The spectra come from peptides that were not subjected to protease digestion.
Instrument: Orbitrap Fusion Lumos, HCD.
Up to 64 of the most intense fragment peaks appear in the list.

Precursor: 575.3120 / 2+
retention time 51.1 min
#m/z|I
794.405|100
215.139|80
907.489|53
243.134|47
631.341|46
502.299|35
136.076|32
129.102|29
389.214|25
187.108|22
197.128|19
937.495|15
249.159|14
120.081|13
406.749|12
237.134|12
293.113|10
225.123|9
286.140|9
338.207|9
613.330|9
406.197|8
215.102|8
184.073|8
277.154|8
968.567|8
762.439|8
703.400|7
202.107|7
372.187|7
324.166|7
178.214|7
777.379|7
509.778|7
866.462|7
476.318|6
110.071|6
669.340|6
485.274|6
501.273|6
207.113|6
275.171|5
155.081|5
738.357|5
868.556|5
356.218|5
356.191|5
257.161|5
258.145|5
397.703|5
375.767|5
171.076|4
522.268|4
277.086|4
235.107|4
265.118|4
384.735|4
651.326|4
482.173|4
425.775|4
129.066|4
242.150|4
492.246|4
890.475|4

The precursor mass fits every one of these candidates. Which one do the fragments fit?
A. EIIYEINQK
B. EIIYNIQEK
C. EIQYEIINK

A, i.e. EIIYEINQK.

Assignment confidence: 99%
Fragment annotation: {"129.102": "y1-H2O", "136.076": "Imm-Y", "215.139": "a2", "225.123": "b2-H2O", "243.134": "b2", "249.159": "internal IY-CO", "257.161": "y2-H2O", "258.145": "y2-NH3", "265.118": "internal YE-CO", "275.171": "y2", "277.154": "internal IY", "293.113": "internal YE", "338.207": "b3-H2O", "356.191": "internal INQ", "356.218": "b3", "372.187": "y3-NH3", "389.214": "y3", "397.703": "y6++", "406.197": "internal IYE", "485.274": "y4-NH3", "501.273": "b4-H2O", "502.299": "y4", "613.330": "y5-H2O", "631.341": "y5", "777.379": "y6-NH3", "794.405": "y6", "907.489": "y7"}